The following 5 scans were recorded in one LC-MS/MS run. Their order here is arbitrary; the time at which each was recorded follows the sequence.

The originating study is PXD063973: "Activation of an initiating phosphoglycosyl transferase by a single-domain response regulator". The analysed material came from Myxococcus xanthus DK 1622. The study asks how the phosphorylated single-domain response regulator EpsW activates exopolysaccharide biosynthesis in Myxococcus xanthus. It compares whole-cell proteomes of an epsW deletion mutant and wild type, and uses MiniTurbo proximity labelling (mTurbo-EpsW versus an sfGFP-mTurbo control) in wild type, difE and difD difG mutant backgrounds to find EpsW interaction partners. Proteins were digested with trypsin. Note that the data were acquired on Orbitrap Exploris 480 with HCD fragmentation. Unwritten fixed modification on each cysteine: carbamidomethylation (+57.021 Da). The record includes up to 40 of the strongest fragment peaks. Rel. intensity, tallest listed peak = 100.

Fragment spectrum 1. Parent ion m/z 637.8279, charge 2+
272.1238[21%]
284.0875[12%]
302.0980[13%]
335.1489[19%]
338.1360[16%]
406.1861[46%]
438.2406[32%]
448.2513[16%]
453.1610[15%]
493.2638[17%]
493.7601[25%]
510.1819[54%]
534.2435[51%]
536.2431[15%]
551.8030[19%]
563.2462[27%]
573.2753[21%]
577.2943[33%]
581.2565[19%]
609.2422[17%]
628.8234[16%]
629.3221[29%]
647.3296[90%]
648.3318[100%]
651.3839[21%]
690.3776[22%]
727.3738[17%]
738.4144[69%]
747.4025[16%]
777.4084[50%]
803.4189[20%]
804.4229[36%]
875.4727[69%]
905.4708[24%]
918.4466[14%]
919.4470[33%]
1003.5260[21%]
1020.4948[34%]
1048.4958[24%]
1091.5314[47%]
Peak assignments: 651.3839 (y5), 738.4144 (y6 +S), 875.4727 (y7 +H), 438.2406 (y7 2+), 1003.5260 (y8 +Q), 551.8030 (y9 2+ +V), 272.1238 (b3 +GDV), 493.2638 (y8-H2O 2+), 493.7601 (y8-NH3 2+), 628.8234 (precursor-H2O 2+)
Call: GDVQHSSLLYR [0.99]
Elution time: 15.9 minutes

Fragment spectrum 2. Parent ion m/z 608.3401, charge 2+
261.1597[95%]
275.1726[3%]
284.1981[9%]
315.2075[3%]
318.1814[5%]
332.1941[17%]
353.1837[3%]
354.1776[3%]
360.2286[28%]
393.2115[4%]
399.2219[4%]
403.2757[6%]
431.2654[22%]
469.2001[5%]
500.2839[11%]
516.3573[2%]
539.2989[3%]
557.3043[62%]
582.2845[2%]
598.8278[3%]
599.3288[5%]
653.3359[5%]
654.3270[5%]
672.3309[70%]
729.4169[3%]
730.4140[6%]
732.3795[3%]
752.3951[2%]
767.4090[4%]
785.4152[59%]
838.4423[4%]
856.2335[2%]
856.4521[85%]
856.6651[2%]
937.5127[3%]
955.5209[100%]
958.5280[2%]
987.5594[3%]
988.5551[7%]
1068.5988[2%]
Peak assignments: 275.1726 (y3 +AGK), 332.1941 (y4 +G), 500.2839 (y6 +PA), 557.3043 (y7 +G), 672.3309 (y8 +D), 785.4152 (y9 +I), 393.2115 (y9 2+), 856.4521 (y10 +A), 955.5209 (y11 +V), 1068.5988 (y12 +I), 261.1597 (b2 +FI), 360.2286 (b3 +V), 431.2654 (b4 +A), 654.3270 (y8-H2O), 767.4090 (y9-H2O), 838.4423 (y10-H2O), 937.5127 (y11-H2O), 599.3288 (precursor-H2O 2+), 284.1981 (internal IVA), 354.1776 (internal PAGAG), 399.2219 (internal VAID)
Call: FIVAIDGPAGAGK [0.99]
Elution time: 26.0 minutes

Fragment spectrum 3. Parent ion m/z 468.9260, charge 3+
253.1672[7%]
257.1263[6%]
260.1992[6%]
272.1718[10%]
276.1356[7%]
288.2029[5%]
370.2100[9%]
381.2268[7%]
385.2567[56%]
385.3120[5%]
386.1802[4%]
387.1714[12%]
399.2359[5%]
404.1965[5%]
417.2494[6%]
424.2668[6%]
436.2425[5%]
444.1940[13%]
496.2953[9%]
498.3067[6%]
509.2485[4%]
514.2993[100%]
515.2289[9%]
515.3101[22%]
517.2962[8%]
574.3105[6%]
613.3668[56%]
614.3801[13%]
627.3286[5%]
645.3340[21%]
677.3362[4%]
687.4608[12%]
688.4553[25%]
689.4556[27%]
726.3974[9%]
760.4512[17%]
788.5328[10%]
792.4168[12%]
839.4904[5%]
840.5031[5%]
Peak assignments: 272.1718 (y2 +RP), 385.2567 (y3 +L), 514.2993 (y4 +E), 613.3668 (y5 +V), 370.2100 (b3 +LQQ), 645.3340 (b6 +FGA), 496.2953 (y4-H2O), 436.2425 (y8-NH3 2+), 627.3286 (b6-H2O), 257.1263 (internal QQ), 276.1356 (internal QF), 381.2268 (internal ELR-H2O), 399.2359 (internal ELR), 404.1965 (internal QQF), 498.3067 (internal VELR)
Call: LQQFGAFVELRP [0.99]
Elution time: 32.7 minutes

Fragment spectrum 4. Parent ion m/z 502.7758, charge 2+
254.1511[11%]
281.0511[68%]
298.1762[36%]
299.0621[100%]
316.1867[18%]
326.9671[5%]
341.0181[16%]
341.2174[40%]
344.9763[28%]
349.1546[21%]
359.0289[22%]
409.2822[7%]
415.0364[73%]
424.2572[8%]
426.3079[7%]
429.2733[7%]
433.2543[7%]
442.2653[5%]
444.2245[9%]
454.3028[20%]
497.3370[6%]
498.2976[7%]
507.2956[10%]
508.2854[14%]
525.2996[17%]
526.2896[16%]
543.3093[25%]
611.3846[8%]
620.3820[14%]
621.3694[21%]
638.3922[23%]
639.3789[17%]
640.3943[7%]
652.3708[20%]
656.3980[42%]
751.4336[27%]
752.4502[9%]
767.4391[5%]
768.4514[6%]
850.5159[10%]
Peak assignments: 349.1546 (y3 +IGC), 316.1867 (b3 +TTL), 429.2733 (b4 +L), 543.3093 (b5 +N), 656.3980 (b6 +L), 444.2245 (y4-H2O), 298.1762 (b3-H2O), 525.2996 (b5-H2O), 526.2896 (b5-NH3), 638.3922 (b6-H2O), 752.4502 (b7-NH3), 341.2174 (internal LLN), 442.2653 (internal TLLN), 454.3028 (internal LLNL)
Call: TTLLNLIGC [0.95]
Elution time: 38.0 minutes

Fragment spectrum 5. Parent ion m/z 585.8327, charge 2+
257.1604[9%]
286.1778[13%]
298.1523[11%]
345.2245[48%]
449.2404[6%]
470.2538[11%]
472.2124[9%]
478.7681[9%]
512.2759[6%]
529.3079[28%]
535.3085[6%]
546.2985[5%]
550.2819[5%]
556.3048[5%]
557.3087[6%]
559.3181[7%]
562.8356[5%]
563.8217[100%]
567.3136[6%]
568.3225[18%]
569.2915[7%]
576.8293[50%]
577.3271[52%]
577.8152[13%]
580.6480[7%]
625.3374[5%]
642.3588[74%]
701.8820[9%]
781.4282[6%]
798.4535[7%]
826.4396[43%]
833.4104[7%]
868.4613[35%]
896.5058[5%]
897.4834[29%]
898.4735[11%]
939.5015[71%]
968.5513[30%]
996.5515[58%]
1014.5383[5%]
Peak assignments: 345.2245 (y3 +AVR), 642.3588 (y6 +PAE), 798.4535 (y7 +R), 478.7681 (y9 2+ +AS), 535.3085 (y10 2+ +L), 286.1778 (b3 +TLA), 529.3079 (b5 +SR), 826.4396 (b8 +PAE), 897.4834 (b9 +A), 449.2404 (b9 2+), 996.5515 (b10 +V), 257.1604 (y2-NH3), 625.3374 (y6-NH3), 781.4282 (y7-NH3), 868.4613 (y8-NH3), 939.5015 (y9-NH3), 470.2538 (y9-NH3 2+), 512.2759 (b5-NH3), 968.5513 (a10), 576.8293 (precursor-H2O 2+), 577.3271 (precursor-NH3 2+)
Call: TLASRPAEAVR [0.99]
Elution time: 12.7 minutes